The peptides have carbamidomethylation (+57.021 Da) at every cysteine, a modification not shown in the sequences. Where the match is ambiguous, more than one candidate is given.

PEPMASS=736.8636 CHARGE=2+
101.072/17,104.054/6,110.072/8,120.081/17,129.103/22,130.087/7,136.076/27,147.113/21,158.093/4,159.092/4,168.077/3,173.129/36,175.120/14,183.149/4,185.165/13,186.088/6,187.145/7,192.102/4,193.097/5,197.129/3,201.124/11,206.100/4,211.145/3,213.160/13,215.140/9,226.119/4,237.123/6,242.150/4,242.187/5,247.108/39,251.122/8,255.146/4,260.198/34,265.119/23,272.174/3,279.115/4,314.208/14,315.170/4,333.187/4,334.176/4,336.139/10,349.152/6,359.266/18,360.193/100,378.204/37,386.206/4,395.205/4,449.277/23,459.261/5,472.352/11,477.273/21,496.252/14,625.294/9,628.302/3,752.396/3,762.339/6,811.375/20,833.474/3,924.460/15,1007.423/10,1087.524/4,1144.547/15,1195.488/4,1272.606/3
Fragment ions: y1 at 175.120; y3 at 395.205; y4 at 496.252; y5 at 625.294; y6 at 811.375; y7 at 924.460; y8 at 1087.524; y9 at 1144.547; y10 at 1272.606; b2 at 201.124; b4 at 386.206; y1-NH3 at 158.093; a2 at 173.129; internal GYL at 334.176; internal QGY at 349.152; immonium Q at 101.072; immonium Y at 136.076; immonium W at 159.092
Matches:
* SLQGYLWETGYR [very strong]
Modifications: none; Formula: C68H97N17O20; Precursor mass error: +2.1 ppm; Protein match: Enolase-phosphatase E1 (utr4, Q7SBS7); Position in protein: 83-94; Protein's organism: Neurospora crassa

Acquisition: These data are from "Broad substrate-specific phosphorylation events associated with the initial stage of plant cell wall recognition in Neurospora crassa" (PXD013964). Organism of origin: Neurospora crassa. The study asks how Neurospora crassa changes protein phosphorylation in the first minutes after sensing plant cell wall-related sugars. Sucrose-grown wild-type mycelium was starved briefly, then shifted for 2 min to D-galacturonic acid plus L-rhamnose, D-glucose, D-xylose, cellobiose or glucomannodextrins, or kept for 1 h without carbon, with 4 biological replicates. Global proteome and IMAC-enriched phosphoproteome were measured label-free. Experimental condition: strain: FGSC 2489; genotype: wild type; medium: Vogel's salts, pre-grown on 2% sucrose; treatment: cellobiose; dose: 0.5%; time: 2 minute. Proteins were cut into peptides with trypsin. The instrument was Q Exactive.